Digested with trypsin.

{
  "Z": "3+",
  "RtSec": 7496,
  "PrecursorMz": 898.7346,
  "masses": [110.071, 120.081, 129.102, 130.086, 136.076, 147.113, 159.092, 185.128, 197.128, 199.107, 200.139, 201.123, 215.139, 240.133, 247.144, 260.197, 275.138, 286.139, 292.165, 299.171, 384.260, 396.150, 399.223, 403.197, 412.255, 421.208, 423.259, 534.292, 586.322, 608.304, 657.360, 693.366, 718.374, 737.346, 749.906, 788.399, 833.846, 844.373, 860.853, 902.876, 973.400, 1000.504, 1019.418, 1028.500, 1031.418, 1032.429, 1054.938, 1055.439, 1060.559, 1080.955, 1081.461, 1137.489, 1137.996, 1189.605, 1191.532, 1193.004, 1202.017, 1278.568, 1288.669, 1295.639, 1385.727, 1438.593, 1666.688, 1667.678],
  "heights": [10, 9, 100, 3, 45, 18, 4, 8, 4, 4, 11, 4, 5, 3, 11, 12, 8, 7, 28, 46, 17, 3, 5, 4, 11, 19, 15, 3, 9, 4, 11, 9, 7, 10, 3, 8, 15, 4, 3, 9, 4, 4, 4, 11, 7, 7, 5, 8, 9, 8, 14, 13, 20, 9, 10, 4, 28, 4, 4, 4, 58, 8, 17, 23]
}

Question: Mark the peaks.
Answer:
y1 +K: 147.113
y2 +I: 260.197
y3 +Y: 423.259
y4 +Y: 586.322
y5 +A: 657.360
y6 +M: 788.399
y9 +GC[Carbamidomethyl]W: 1191.532
y10 +S: 1278.568
y11 +C[Carbamidomethyl]: 1438.593
y13 +PM: 1666.688
y13++: 833.846
y16++ +EEH: 1031.418
y17++ +V: 1080.955
y18++ +L: 1137.489
y19++ +E: 1202.017
y20+++ +K: 844.373
b2 +YK: 292.165
b3 +E: 421.208
b4 +L: 534.292
b8: 1028.500
b14++: 860.853
b16++ +WM: 1019.418
b17++ +A: 1054.938
y1-H2O: 129.102
y1-NH3: 130.086
y19-H2O++: 1193.004
b2-NH3: 275.138
b3-H2O: 403.197
a8: 1000.504
int EEH: 396.150
immonium H: 110.071
immonium Y: 136.076
immonium W: 159.092
b17++ 13C: 1055.439
y17++ 13C: 1081.461
y18++ 13C: 1137.996
y13 13C: 1667.678

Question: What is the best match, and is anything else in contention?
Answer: {"YKELVEEHPMC[Carbamidomethyl]SGC[Carbamidomethyl]WMAYYIK": 0.99}